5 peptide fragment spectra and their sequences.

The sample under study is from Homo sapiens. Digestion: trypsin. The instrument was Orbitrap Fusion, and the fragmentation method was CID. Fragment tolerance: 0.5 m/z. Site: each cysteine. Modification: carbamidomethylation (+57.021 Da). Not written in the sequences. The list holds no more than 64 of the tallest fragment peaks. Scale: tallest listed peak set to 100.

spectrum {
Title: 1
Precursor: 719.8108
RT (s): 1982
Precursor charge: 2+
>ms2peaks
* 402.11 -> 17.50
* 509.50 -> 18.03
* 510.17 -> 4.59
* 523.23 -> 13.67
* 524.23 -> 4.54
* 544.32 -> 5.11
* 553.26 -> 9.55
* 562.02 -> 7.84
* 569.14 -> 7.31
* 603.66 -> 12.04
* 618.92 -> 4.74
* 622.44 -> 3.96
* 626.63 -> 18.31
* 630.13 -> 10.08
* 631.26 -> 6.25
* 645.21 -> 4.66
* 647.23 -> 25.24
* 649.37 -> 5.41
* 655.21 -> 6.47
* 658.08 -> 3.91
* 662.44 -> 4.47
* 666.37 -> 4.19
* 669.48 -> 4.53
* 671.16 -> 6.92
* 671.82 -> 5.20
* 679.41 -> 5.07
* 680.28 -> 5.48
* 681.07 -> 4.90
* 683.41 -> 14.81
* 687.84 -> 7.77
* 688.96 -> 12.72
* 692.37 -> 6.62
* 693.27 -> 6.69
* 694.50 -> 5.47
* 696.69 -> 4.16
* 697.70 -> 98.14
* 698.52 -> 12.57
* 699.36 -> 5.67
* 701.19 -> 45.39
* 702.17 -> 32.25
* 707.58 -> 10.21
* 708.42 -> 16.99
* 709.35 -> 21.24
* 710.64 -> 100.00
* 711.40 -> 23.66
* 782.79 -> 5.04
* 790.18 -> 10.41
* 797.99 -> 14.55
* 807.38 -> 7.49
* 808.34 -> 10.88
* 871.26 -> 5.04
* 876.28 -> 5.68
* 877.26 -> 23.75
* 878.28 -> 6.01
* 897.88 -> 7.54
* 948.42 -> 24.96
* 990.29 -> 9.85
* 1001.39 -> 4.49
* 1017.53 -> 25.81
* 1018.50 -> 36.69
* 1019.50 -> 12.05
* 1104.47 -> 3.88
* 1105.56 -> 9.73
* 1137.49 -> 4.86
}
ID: DSVFLSCSEDNR[Label:13C(6)15N(4)]
Estimated confidence: fairly confident, 90%
Error: +0.0 ppm; Protein: Methylosome protein WDR77 (WDR77, Q9BQA1); Protein's organism: Homo sapiens; Residues whose order the peaks leave open: S2-V3, S8-R12
Peak annotations:
b5-H2O 544.32
y5 630.13
b6 649.37
y11^2 662.44
precursor-H2O^2 710.64
y6 790.18
y7 877.26
y8 990.29
y9 1137.49

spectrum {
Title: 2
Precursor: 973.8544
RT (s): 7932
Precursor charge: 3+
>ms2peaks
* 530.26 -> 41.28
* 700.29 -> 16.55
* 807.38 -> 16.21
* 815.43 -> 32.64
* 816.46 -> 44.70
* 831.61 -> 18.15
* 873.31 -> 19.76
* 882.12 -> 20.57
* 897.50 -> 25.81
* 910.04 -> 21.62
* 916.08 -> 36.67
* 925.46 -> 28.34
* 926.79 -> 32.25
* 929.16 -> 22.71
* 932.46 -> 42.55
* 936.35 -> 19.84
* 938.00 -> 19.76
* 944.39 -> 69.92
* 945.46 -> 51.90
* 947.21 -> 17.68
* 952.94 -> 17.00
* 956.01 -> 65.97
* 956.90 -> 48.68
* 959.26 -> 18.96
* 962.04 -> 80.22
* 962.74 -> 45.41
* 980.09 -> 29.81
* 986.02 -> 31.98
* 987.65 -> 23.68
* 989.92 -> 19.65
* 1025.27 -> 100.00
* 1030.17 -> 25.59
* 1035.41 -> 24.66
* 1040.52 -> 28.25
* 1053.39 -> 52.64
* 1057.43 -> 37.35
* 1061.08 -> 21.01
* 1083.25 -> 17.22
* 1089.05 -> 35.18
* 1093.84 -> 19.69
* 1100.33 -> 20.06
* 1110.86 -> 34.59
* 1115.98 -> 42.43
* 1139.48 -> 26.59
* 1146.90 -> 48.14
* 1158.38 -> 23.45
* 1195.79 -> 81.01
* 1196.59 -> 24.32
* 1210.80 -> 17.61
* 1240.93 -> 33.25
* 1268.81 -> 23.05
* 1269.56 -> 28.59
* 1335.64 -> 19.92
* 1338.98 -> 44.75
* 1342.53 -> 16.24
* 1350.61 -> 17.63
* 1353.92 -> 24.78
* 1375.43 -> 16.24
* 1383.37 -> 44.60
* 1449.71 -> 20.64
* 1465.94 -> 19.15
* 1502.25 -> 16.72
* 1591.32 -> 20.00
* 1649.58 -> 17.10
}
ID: NVLIFDLGGGTFDVSILTIEDGIFEVK[Label:13C(6)15N(2)]
Estimated confidence: fairly confident, 90%
Error: +0.2 ppm; Residues whose order the peaks leave open: N1-V2, F5-T18, E20-D21, E25-V26
Peak annotations:
y4 530.26
y6 700.29
y7 or b7 815.43
b18^2 932.46
y8 944.39
y8 iso1 945.46
y9-NH3 1040.52
y20^2 or b20^2 1053.39
y9 1057.43
b21^2 1110.86
b22^2 1139.48
b23^2 1195.79
y23^2 1240.93
b24^2 1269.56
y25^2 1353.92
b26^2 1383.37

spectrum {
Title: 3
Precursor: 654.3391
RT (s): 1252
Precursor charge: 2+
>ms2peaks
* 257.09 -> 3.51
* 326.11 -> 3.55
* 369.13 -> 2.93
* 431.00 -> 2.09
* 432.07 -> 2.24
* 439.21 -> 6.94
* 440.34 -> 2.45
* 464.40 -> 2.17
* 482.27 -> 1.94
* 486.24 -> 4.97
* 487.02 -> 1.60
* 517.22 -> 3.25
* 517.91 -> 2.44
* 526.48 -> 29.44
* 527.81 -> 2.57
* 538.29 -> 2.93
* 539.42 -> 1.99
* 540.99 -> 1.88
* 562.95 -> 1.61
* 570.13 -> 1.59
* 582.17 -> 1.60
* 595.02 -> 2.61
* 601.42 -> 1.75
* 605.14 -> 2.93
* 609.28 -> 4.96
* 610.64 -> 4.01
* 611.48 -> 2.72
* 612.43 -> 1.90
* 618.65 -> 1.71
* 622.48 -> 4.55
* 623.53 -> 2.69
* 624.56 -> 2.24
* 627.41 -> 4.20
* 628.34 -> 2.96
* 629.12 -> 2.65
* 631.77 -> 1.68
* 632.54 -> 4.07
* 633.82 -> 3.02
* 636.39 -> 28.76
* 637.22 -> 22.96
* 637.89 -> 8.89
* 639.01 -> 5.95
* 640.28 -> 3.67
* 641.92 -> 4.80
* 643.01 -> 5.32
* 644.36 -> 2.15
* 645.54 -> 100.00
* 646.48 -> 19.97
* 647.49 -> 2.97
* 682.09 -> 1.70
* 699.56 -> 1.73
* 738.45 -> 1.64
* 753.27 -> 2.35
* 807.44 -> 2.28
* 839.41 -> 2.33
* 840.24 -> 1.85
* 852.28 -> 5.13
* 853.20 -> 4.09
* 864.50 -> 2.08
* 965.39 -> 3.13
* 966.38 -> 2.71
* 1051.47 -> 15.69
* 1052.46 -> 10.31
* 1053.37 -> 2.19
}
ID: QQPDTEAVLNGK[Label:13C(6)15N(2)]
Estimated confidence: confident, 99%
Error: +2.1 ppm; Protein: Methylosome subunit pICln (CLNS1A, P54105); Protein's organism: Homo sapiens; Residues whose order the peaks leave open: P3-D4, T5-E6, L9-K12
Peak annotations:
b2 257.09
y4 439.21
y4 iso1 440.34
y10^2 526.48
y5 538.29
y6 609.28
precursor-H2O^2 645.54
b7-NH3 753.27
y8 839.41
b8-NH3 852.28
b9-NH3 965.39
y10 1051.47
y10 iso1 1052.46

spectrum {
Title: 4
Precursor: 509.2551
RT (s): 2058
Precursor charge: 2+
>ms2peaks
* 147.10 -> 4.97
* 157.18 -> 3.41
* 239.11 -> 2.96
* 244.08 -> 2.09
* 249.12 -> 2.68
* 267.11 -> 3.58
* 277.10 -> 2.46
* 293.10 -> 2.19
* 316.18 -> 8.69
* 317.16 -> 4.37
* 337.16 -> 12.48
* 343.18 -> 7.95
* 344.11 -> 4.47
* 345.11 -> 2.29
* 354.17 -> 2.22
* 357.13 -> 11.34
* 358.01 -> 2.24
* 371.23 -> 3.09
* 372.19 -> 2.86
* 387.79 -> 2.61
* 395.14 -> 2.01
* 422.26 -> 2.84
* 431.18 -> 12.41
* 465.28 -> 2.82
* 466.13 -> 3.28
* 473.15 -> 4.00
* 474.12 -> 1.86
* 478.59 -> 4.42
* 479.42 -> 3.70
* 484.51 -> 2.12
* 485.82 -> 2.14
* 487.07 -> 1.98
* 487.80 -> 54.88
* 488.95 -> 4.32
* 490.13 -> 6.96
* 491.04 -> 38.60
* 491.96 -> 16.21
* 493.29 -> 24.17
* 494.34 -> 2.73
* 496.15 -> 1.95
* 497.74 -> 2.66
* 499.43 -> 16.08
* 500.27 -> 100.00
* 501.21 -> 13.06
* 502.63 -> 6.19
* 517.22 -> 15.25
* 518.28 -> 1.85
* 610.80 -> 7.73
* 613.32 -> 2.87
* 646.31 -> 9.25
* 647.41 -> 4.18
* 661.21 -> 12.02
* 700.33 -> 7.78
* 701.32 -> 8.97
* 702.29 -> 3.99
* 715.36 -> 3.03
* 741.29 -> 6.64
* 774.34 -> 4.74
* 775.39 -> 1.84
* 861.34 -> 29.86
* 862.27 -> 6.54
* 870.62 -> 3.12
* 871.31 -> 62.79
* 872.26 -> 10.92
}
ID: [Carbamyl]-LSQECPIK
Estimated confidence: fairly confident, 90%
Error: -0.4 ppm; Protein: eIF5-mimic protein 1 (BZW2, Q9Y6E2); Protein's organism: Homo sapiens; Residues whose order the peaks leave open: P6-I7
Peak annotations:
y1 147.10
b1 157.18
b2 244.08
b3-H2O 354.17
y3 357.13
y3 iso1 358.01
y7^2 431.18
a4 473.15
precursor-H2O^2 500.27
y4 517.22
y4 iso1 518.28
y5 646.31
y5 iso1 647.41
b5 661.21
b6-NH3 741.29
y6 774.34
y6 iso1 775.39
y7 861.34
y7 iso1 862.27
b7 871.31
b7 iso1 872.26

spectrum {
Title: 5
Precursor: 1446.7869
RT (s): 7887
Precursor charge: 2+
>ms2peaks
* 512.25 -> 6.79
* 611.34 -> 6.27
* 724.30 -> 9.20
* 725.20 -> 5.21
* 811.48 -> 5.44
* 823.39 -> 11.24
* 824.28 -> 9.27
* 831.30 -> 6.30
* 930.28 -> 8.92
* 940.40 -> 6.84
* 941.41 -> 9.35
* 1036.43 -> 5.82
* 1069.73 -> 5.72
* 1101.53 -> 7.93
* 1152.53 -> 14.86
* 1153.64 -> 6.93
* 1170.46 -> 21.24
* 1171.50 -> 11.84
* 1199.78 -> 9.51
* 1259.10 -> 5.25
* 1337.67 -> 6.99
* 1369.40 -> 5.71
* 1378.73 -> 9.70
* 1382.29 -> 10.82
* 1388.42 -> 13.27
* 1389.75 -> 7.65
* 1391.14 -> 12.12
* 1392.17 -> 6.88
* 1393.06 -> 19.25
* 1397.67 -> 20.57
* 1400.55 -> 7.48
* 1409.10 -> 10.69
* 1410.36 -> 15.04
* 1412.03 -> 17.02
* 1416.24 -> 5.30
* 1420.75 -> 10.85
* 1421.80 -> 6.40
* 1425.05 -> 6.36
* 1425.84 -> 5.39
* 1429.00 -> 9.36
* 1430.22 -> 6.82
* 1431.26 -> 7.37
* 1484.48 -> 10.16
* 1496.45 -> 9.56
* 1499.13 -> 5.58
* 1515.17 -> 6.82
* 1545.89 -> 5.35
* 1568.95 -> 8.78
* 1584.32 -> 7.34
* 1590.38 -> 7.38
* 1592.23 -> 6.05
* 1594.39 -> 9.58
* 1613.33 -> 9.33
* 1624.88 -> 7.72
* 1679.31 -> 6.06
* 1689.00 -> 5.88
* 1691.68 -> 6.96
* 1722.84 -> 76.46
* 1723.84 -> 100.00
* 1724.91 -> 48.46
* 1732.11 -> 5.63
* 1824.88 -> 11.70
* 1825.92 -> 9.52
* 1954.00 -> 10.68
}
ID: EVVEAVTIVETPPMVVVGIVGYVETPR[Label:13C(6)15N(4)]
Estimated confidence: fairly confident, 90%
Error: -0.0 ppm; Protein: Large ribosomal subunit protein uL3 (RPL3, P39023); Protein's organism: Homo sapiens; Residues whose order the peaks leave open: V2-V9, E10-T11, P12-M14, V17-I19, G21-Y22, E24-R27
Peak annotations:
y4 512.25
y5 611.34
b8-H2O 823.39
y7 831.30
y8 930.28
b9 940.40
b11-H2O 1152.53
b11-H2O iso1 1153.64
b11 1170.46
b11 iso1 1171.50
y11 1199.78
y26^2 1382.29
y13 1397.67
y16 1722.84
y16 iso1 1723.84